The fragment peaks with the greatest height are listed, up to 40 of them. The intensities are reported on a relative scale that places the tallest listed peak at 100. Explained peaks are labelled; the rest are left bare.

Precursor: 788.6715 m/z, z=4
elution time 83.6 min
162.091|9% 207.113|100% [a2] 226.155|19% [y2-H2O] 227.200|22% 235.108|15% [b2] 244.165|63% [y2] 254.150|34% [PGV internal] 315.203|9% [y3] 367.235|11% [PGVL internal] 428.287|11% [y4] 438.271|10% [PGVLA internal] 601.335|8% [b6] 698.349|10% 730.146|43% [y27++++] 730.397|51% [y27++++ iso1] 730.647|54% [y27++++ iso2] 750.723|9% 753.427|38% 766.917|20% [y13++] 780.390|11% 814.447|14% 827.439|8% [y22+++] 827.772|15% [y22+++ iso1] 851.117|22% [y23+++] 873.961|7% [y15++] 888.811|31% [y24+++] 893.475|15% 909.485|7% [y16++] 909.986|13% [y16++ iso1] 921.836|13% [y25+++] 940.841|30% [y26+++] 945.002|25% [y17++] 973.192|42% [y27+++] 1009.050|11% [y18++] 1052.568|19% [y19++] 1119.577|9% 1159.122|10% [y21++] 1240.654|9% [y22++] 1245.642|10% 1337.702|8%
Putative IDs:
1. SFPGVLAYNVSKAAVDQFTRC(cam)VALELAPK [0.99]
Monoisotopic mass: 3150.6536 Da
Error: +1.0 ppm
Explained intensity: 82%
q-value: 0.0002
Precursor neutral mass: 3150.657 Da
Residues whose order the peaks leave open: S1-F2, N9-V10, V15-D16, Q17-E25, P28-K29

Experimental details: Sample organism: Drosophila melanogaster. Proteins were proteolysed with trypsin. MS instrument: Orbitrap Eclipse | fragmentation: HCD.